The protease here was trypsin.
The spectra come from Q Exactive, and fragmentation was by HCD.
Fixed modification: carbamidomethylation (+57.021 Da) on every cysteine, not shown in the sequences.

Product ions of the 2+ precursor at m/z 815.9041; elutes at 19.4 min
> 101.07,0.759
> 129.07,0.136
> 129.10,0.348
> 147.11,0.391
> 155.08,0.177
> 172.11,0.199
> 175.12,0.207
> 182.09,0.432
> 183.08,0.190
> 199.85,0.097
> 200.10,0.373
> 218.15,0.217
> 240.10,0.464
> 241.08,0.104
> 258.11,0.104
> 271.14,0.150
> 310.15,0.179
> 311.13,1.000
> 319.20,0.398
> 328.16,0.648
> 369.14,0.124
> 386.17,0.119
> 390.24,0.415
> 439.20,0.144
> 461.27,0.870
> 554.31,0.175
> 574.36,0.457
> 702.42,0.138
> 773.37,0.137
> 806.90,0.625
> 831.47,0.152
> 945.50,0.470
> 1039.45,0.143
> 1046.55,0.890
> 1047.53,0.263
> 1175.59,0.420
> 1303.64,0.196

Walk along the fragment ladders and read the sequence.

For precursor m/z 815.9041 and charge 2+: neutral mass 1629.794 Da.

y series, read from the C-terminus, beginning at water plus a proton (19.018):
y1 147.11: +128.09 = K
y2 218.15: +71.04 = A
y3 319.20: +101.05 = T
y4 390.24: +71.04 = A
y5 461.27: +71.03 = A
y6 574.36: +113.09 = L/I
y7 702.42: +128.06 = Q
y8 831.47: +129.05 = E
y9 945.50: +114.03 = N
y10 1046.55: +101.05 = T
y11 1175.59: +129.04 = E
y12 1303.64: +128.05 = Q
Remaining mass between the last y ion and MH+: 327.16 = a gap of unknown composition

b ions, from the N-terminus, starting at a proton (1.007):
b2 200.10: +199.09 = a gap consistent with A + Q
b3 328.16: +128.06 = Q

Reading, N- to C-terminus: [199.09 Da]QQETNEQLAATAK (unresolved stretches are given as masses). I and L are not distinguished.

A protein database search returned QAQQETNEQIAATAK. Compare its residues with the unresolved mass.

Gap 199.09 -> QA (199.096)
Whole peptide: calculated 1629.796 Da, measured 1629.794.

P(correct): 0.99
Fragment ions: 101.07 a1; 129.10 y1-H2O; 147.11 y1; 172.11 a2; 182.09 b2-H2O; 183.08 b2-NH3; 200.10 b2; 218.15 y2; 240.10 internal QE-H2O; 258.11 internal QE; 310.15 b3-H2O; 311.13 b3-NH3; 319.20 y3; 328.16 b3; 386.17 internal QQE; 390.24 y4; 439.20 b4-NH3; 461.27 y5; 574.36 y6; 702.42 y7; 806.90 precursor-H2O++; 831.47 y8; 945.50 y9; 1039.45 b9-H2O; 1046.55 y10; 1175.59 y11; 1303.64 y12